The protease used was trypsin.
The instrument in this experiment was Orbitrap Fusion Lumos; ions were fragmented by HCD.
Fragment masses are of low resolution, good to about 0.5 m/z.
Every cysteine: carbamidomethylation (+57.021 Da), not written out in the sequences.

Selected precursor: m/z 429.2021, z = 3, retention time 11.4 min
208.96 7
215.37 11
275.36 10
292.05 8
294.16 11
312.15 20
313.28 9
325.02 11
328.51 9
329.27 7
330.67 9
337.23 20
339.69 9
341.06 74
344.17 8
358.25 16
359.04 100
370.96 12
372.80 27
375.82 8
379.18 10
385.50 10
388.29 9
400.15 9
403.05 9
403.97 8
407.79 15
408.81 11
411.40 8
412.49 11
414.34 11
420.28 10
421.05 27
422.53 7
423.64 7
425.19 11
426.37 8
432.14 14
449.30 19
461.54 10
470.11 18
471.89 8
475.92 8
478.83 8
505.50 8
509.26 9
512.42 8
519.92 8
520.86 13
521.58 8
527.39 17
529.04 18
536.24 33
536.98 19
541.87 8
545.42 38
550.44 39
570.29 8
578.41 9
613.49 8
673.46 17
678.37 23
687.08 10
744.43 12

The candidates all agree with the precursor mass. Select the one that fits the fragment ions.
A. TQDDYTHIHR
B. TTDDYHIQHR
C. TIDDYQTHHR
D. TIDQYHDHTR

Which one? C, TIDDYQTHHR. Count of matched b and y ions: 3 for A, 3 for B, 10 for C and 6 for D.

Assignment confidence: 99%
Fragment annotation: 312.15 y_2, 339.69 y_5^2+, 449.30 y_3, 536.24 y_8^2+, 550.44 y_4, 678.37 y_5